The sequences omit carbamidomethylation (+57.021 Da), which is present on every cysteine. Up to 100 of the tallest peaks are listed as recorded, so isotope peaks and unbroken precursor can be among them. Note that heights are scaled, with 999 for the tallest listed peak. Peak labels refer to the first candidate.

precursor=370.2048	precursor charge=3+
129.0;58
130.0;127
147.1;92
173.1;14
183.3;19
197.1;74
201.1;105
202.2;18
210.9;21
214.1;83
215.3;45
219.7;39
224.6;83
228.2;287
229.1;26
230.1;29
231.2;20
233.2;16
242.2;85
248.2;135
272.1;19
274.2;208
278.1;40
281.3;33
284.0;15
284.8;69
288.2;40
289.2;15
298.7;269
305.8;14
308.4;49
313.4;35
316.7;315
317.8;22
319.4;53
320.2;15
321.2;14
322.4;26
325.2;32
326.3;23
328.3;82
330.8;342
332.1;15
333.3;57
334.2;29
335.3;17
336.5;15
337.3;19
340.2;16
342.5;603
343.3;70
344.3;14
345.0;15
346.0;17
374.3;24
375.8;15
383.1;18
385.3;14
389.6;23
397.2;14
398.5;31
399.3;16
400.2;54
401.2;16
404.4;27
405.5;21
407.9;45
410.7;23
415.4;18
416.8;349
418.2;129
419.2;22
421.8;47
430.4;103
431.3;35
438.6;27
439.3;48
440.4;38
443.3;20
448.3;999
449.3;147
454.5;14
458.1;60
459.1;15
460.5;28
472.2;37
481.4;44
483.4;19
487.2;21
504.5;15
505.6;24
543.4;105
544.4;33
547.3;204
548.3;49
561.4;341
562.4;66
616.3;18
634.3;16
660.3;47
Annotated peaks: 130.0 (y1-17), 147.1 (y1), 197.1 (b2-17), 201.1 (b3^2), 214.1 (b2), 224.6 (y4^2), 230.1 (y2-18), 248.2 (y2), 274.2 (b4^2), 330.8 (b5^2), 400.2 (b3), 401.2 (b3 M+1), 448.3 (y4), 449.3 (y4 M+1), 543.4 (y5-18), 544.4 (y5-18 M+1), 547.3 (b4), 548.3 (b4 M+1), 561.4 (y5), 562.4 (y5 M+1), 660.3 (b5)
Assignment: GRWM[Oxidation]LSLTK at M+1 (0.85); else [Acetyl]-ATVYAITATR (0.10)
Modified residues: oxidation on M4
Formula: C49H82N14O13S
Monoisotopic mass: 1106.5907 Da
Intensity explained: 45%
Stretches of unproven order: G1-R2, S6-L7

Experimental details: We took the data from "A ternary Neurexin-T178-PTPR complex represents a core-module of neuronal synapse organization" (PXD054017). The study's record names Mus musculus and Rattus norvegicus. For digestion, trypsin was used. Fragments were measured at unit resolution, so match them within 0.5 m/z.